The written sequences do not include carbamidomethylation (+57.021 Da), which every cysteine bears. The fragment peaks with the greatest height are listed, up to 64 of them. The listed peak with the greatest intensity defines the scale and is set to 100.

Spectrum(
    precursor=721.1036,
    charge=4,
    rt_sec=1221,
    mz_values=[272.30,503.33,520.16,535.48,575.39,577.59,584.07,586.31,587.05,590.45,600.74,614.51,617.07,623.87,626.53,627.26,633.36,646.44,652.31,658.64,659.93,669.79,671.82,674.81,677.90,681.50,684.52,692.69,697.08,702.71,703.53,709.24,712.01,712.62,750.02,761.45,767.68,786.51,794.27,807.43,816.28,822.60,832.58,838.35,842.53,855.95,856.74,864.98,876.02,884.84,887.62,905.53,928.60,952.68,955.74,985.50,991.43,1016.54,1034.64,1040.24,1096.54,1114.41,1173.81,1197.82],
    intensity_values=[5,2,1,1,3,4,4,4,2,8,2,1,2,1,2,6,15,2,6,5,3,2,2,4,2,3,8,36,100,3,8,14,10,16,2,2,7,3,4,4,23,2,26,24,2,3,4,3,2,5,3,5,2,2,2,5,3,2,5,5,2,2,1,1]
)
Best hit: no peptide assigned

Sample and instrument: The sample was taken from Arabidopsis thaliana. Sample details: material: cell suspension culture; strain: PSB-D. For digestion, trypsin was used. MS instrument: LTQ Orbitrap Velos. Expect fragment mass errors of up to 0.5 m/z.